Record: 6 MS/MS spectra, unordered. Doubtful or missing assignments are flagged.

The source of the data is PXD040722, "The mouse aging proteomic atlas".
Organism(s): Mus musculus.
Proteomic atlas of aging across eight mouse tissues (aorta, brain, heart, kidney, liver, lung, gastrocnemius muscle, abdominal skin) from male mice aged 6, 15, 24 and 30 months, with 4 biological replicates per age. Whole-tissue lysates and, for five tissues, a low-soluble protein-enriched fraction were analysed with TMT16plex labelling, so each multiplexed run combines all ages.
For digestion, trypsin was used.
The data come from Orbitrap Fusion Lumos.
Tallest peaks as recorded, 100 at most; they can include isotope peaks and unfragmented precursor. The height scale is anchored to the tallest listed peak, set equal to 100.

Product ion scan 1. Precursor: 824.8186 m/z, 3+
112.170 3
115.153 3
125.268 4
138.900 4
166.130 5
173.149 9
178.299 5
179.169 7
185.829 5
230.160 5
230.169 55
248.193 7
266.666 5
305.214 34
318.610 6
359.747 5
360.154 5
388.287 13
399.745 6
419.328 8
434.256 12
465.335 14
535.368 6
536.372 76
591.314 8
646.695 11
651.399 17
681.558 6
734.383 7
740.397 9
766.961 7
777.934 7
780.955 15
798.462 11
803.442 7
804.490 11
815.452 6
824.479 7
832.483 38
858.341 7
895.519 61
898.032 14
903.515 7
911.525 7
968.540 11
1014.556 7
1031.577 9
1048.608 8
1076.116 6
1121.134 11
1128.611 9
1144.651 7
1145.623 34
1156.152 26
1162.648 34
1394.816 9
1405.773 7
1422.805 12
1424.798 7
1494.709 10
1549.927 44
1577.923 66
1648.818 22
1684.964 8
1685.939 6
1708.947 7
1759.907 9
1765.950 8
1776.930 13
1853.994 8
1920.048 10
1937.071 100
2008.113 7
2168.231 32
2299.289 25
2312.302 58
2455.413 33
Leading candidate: unassigned

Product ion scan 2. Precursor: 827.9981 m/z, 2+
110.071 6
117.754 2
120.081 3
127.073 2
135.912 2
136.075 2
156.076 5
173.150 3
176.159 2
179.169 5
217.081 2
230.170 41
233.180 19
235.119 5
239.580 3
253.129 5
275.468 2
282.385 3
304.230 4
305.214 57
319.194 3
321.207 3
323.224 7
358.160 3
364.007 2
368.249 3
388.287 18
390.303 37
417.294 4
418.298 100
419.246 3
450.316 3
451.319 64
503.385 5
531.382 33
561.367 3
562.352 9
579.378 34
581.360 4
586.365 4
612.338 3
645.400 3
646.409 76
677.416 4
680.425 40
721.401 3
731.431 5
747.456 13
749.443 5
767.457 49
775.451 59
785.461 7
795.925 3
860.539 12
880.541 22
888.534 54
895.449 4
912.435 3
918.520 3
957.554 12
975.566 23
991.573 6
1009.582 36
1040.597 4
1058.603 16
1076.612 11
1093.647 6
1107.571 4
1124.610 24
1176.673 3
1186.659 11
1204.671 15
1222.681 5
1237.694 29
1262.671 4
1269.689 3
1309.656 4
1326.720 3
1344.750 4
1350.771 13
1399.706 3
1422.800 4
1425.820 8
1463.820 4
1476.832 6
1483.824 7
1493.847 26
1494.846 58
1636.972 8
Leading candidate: (tmtpro)-LIN(deam)ELSTQK(tmtpro) [confident]
Modifications: a TMTpro tag on the N-terminus, deamidation on N3 and a TMTpro tag on K9
Fragment matches: 305.21 [whole tag], 358.16 [internal-IN(deam)E], 390.30 [a1], 418.30 [b1], 451.32 [y1], 503.39 [a2], 531.38 [b2], 561.37 [y2-H2O], 562.35 [y2-NH3], 579.38 [y2], 646.41 [b3], 680.43 [y3], 747.46 [a4], 749.44 [y4-H2O], 767.46 [y4], 775.45 [b4], 860.54 [a5], 880.54 [y5], 888.53 [b5], 957.55 [b6-H2O], 975.57 [b6], 991.57 [y6-H2O], 1009.58 [y6], 1058.60 [b7-H2O], 1076.61 [b7], 1124.61 [y7], 1176.67 [a8], 1186.66 [b8-H2O], 1204.67 [b8], 1237.69 [y8]

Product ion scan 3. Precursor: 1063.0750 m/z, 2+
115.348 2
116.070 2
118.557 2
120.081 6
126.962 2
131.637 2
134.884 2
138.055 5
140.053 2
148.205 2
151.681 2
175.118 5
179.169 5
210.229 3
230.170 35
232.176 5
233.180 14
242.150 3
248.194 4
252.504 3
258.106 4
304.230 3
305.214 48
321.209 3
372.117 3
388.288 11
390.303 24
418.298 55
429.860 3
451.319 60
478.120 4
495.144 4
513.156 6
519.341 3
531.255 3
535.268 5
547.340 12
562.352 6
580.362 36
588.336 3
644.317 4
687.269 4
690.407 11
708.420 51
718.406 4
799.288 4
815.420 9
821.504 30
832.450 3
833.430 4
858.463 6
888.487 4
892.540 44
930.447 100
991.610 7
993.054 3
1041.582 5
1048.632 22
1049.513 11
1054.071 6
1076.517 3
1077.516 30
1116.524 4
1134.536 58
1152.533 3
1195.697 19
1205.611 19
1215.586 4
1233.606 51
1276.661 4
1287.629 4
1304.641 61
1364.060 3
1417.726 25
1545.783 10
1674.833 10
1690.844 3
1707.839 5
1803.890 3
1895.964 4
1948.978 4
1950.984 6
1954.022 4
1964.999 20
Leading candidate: (tmtpro)-IED(-h2o)GNDFGVAIQEK(tmtpro) [possible] / (tmtpro)-IEDGND(-h2o)FGVAIQEK(tmtpro) [possible]
The fragments leave the site open.
Fragment matches for the leading candidate: 120.08 [immonium F], 242.15 [internal-IQ], 258.11 [internal-QE], 305.21 [whole tag], 390.30 [a1], 418.30 [b1], 451.32 [y1], 519.34 [a2], 547.34 [b2], 562.35 [y2-H2O], 580.36 [y2], 690.41 [y3-H2O], 708.42 [y3], 815.42 [b5], 821.50 [y4], 892.54 [y5], 930.45 [b6], 991.61 [y6], 1048.63 [y7], 1054.07 [parent-H2O 2+], 1077.52 [b7], 1116.52 [b8-H2O], 1134.54 [b8], 1195.70 [y8], 1205.61 [a9], 1215.59 [b9-H2O], 1233.61 [b9], 1304.64 [b10], 1417.73 [b11], 1545.78 [b12], 1674.83 [b13], 1707.84 [y13]

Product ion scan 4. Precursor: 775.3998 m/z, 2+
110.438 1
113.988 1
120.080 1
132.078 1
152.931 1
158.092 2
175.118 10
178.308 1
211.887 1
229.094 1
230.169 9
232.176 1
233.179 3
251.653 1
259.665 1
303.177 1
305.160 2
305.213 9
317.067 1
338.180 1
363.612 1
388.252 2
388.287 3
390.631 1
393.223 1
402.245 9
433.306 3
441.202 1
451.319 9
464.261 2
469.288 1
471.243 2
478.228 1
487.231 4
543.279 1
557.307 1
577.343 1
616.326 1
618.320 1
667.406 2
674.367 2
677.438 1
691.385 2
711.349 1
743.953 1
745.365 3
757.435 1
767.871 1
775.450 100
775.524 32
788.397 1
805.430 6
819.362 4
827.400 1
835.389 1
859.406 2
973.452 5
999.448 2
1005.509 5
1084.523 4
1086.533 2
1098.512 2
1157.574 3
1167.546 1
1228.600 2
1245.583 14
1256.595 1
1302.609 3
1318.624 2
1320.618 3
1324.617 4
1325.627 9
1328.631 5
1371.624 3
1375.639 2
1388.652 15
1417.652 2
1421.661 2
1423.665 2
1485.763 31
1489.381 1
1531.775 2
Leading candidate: (tmtpro)-EE(-h2o)AENNLAAFR [likely] / (tmtpro)-E(-h2o)EAENNLAAFR [unlikely]
The fragments leave the site open.
Fragment matches for the leading candidate: 120.08 [immonium F], 158.09 [y1-NH3], 175.12 [y1], 305.16 [y2-NH3], 305.21 [whole tag], 393.22 [y3], 464.26 [y4], 577.34 [y5], 616.33 [b3], 674.37 [y6-NH3], 691.39 [y6], 745.37 [b4], 788.40 [y7-NH3], 805.43 [y7], 859.41 [b5], 973.45 [b6], 1005.51 [y9], 1086.53 [b7], 1157.57 [b8], 1228.60 [b9]

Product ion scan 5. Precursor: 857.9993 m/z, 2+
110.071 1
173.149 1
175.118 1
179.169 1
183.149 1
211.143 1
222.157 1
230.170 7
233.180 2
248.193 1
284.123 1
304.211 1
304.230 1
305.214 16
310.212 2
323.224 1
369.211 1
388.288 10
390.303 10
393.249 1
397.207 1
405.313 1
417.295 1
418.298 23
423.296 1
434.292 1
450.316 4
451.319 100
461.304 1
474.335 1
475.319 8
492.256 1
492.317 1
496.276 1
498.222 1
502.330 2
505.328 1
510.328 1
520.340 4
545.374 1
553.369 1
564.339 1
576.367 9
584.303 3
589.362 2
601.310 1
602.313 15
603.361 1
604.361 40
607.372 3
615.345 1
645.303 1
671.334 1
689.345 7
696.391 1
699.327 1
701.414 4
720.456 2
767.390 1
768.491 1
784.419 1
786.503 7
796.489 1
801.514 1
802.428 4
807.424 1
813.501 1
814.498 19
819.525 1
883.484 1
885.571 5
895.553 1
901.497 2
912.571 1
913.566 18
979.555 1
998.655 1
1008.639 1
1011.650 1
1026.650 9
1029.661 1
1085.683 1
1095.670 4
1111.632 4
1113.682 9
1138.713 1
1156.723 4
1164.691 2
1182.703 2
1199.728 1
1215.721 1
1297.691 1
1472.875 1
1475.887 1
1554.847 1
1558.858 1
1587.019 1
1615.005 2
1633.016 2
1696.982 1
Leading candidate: [+304.2071]-IGEPLVLSC[+47.9847]K[+304.2071] [possible]
Fragment matches: 183.15 [internal-PL-CO], 211.14 [internal-PL], 284.12 [internal-GEP], 305.21 [whole tag], 310.21 [internal-PLV], 390.30 [a1], 397.21 [internal-GEPL], 418.30 [b1], 423.30 [internal-PLVL], 434.29 [y1-NH3], 451.32 [y1], 475.32 [b2], 510.33 [internal-PLVLS], 576.37 [a3], 584.30 [y2-H2O], 602.31 [y2], 604.36 [b3], 671.33 [y3-H2O], 689.35 [y3], 701.41 [b4], 784.42 [y4-H2O], 786.50 [a5], 796.49 [b5-H2O], 802.43 [y4], 814.50 [b5], 883.48 [y5-H2O], 885.57 [a6], 895.55 [b6-H2O], 901.50 [y5], 913.57 [b6], 998.66 [a7], 1008.64 [b7-H2O], 1026.65 [b7], 1085.68 [a8], 1095.67 [b8-H2O], 1111.63 [y7], 1113.68 [b8], 1297.69 [y9]

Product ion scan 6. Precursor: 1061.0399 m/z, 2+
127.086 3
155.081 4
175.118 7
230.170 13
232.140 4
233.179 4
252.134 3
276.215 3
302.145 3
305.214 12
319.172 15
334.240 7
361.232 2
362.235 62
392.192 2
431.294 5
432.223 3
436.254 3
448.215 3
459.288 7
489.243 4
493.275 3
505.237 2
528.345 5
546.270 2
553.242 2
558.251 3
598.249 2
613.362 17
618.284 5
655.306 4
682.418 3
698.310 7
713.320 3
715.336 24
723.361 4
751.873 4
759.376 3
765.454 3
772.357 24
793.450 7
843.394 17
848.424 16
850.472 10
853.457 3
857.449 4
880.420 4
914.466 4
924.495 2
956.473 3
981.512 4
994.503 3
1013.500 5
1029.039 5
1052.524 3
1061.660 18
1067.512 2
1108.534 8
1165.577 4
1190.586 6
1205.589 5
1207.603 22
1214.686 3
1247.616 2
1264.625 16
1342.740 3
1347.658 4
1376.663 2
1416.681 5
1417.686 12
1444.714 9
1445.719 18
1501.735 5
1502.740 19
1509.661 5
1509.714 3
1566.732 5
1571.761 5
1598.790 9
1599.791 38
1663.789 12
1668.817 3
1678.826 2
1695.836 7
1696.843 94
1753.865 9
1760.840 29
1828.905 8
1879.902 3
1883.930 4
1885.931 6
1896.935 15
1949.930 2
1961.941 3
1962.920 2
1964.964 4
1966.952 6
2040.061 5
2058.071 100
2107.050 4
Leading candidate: (tmtpro)-GPPGPM(ox)GPPGLAGPP(ox)GESGR [possible] / (tmtpro)-GPPGP(ox)MGPPGLAGPP(ox)GESGR [unlikely]
The fragments leave the site open.
Fragment matches for the leading candidate: 175.12 [y1], 232.14 [y2], 252.13 [internal-PPG], 302.15 [y3-NH3], 305.21 [whole tag], 319.17 [y3], 334.24 [a1], 362.24 [b1], 431.29 [a2], 436.25 [internal-PPGLA], 448.22 [y4], 459.29 [b2], 493.28 [internal-PPGLAG], 505.24 [y5], 528.35 [a3], 553.24 [internal-PPGPM(ox)G], 613.36 [b4], 618.28 [y6], 698.31 [y7-NH3], 715.34 [y7], 772.36 [y8], 793.45 [b6-CH4SO], 843.39 [y9], 848.42 [y19-CH4SO 2+], 850.47 [b7-CH4SO], 857.45 [b6], 880.42 [y19 2+], 914.47 [b7], 956.47 [y10], 1013.50 [y11], 1029.04 [parent-CH4SO 2+], 1052.52 [parent-NH3 2+], 1190.59 [y13-NH3], 1207.60 [y13], 1214.69 [b11-CH4SO], 1264.63 [y14], 1342.74 [b13-CH4SO], 1347.66 [y15-CH4SO], 1444.71 [y16-CH4SO], 1501.74 [y17-CH4SO], 1598.79 [y18-CH4SO], 1695.84 [y19-CH4SO]